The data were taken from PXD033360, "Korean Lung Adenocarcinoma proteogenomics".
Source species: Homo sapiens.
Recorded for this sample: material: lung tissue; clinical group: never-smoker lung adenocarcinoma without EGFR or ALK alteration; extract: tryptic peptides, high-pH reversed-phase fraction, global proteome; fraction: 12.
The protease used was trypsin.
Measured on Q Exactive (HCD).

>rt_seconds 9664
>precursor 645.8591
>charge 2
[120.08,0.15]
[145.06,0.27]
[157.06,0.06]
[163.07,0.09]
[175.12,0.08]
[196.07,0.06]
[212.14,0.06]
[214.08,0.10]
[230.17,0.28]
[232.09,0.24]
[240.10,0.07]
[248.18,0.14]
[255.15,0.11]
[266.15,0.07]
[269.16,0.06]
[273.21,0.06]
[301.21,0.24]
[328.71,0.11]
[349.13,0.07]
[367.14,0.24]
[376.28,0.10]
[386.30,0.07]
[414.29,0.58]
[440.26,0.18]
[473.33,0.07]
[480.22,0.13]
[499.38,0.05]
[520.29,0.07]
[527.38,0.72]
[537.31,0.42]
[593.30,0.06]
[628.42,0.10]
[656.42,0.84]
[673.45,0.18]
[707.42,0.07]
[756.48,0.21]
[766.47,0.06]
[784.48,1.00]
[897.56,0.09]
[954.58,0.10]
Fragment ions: 163.07 -> y2 | 301.21 -> b1 | 414.29 -> b2 | 527.38 -> b3 | 656.42 -> b4 | 784.48 -> b5 | 897.56 -> b6 | 954.58 -> b7 | 145.06 -> y2-H2O | 232.09 -> y3-H2O | 766.47 -> b5-H2O | 273.21 -> a1 | 386.30 -> a2 | 499.38 -> a3 | 628.42 -> a4 | 756.48 -> a5 | 230.17 -> whole tag
Proposed sequence: (tmt)-ALLEQLGSSGS [0.99]
Chemical formula: C52[13C]4H96N13[15N]O20 | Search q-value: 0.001